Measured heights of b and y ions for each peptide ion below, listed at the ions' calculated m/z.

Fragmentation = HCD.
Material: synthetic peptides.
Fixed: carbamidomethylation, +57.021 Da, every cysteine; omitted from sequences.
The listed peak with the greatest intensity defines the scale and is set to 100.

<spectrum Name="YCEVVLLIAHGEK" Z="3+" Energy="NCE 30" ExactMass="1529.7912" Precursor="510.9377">
<m_z>654.36 541.27 767.44 880.53 470.24 324.10 552.21 979.59 651.28 453.14 684.37 764.36 333.18 604.36 147.11 490.30 384.22 440.77 327.68 1078.66 539.83 271.14 877.45 235.62 1061.57 990.53 276.16</m_z>
<RelativeIntensity>100 82 74 48 39 38 33 32 27 25 24 23 21 19 16 14 13 13 12 9 9 7 6 5 2 2 1</RelativeIntensity>
<ann>"y6" "y5" "y7" "y8" "y4" "b2" "b4" "y9" "b5" "b3" "y12²⁺" "b6" "y3" "y11²⁺" "y1" "y9²⁺" "y7²⁺" "y8²⁺" "y6²⁺" "y10" "y10²⁺" "y5²⁺" "b7" "y4²⁺" "b9" "b8" "y2"</ann>
</spectrum>

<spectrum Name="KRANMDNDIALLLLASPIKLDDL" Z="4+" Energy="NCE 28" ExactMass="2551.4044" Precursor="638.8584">
<m_z>734.90 678.36 621.82 813.47 791.44 407.24 900.50 971.54 826.96 450.76 490.27 565.27 132.10 527.96 603.33 247.13 452.57 529.76 580.65 870.48 473.21 551.64 716.42 1084.62 975.55 358.68 976.55 601.32 807.78 945.42 1058.50 1129.54 1039.59 486.27 414.88 362.16 1197.71 475.24 542.82 1242.63 1355.71 470.28</m_z>
<RelativeIntensity>100 86 45 34 26 26 20 13 13 11 11 11 9 9 7 6 6 4 4 4 4 4 4 4 2 1 1 1 1 1 1 1 1 1 1 1 1 1 1 1 1 1</RelativeIntensity>
<ann>"b13²⁺" "b12²⁺" "b11²⁺" "y7" "b14²⁺" "y7²⁺" "y8" "y9" "b15²⁺" "y8²⁺" "b13³⁺" "b10²⁺" "y1" "b14³⁺" "y5" "y2" "b12³⁺" "b9²⁺" "b16³⁺" "b16²⁺" "b8²⁺" "b15³⁺" "y6" "y10" "b18²⁺" "b6²⁺" "y18²⁺" "b5" "b22³⁺" "b8" "b9" "b10" "b19²⁺" "y9²⁺" "b11³⁺" "y3" "y11" "y4" "y10²⁺" "b11" "b12" "b4"</ann>
</spectrum>

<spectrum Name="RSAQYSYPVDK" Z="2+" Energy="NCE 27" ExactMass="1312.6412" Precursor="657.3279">
<m_z>856.39 458.26 262.14 1052.52 1167.54 147.11 693.33 621.32 606.30 477.23 443.24 708.36 347.17 361.21 1157.55 428.70 871.42 1070.52 315.18</m_z>
<RelativeIntensity>100 70 67 44 34 28 20 8 8 6 6 4 3 3 2 2 2 1 1</RelativeIntensity>
<ann>"b7" "y4" "y2" "b9" "b10" "y1" "b6" "y5" "b5" "b8²⁺" "b4" "y6" "b6²⁺" "y3" "y10" "b7²⁺" "y7" "y9" "b3"</ann>
</spectrum>

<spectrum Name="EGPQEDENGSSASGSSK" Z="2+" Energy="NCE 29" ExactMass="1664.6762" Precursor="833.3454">
<m_z>740.31 767.35 465.23 1125.47 378.20 881.40 1254.51 1010.44 412.18 234.14 623.30</m_z>
<RelativeIntensity>100 95 79 68 67 56 55 27 27 23 21</RelativeIntensity>
<ann>"y15²⁺" "y9" "y5" "y12" "y4" "y10" "y13" "y11" "b4" "y2" "y7"</ann>
</spectrum>